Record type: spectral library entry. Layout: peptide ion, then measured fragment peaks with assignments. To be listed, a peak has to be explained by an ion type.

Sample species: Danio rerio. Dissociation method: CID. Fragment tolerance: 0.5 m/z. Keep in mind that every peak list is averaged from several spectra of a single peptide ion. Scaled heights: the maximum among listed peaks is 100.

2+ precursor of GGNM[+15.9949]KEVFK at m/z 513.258
294.20: I = 100 = y2
393.20: I = 98 = y3
394.20: I = 33 = y3+i
615.20: I = 33 = b6-H2O
632.40: I = 23 = y5-H2O
633.20: I = 61 = b6
634.20: I = 22 = b6+i
650.40: I = 51 = y5
715.40: I = 31 = b7-NH3
732.40: I = 91 = b7
879.40: I = 72 = b8
880.40: I = 27 = b8+i
Confidence: 0.99

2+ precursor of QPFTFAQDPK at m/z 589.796
359.20: I = 7 = y3
360.20: I = 2 = y3+i
456.20: I = 5 = b4-H2O
457.20: I = 7 = b4-NH3
458.20: I = 3 = b4-NH3+i
469.20: I = 4 = y4-H2O
477.20: I = 12 = y8^2
487.20: I = 11 = y4
488.40: I = 2 = y4+i
558.40: I = 46 = y5
559.40: I = 13 = y5+i
580.80: I = 100 = p-H2O^2
675.40: I = 11 = b6-NH3
676.40: I = 4 = b6-NH3+i
692.40: I = 2 = b6
705.40: I = 13 = y6
706.40: I = 6 = y6+i
803.40: I = 2 = b7-NH3
806.40: I = 7 = y7
807.40: I = 3 = y7+i
917.40: I = 12 = b8-H2O
Confidence: 0.99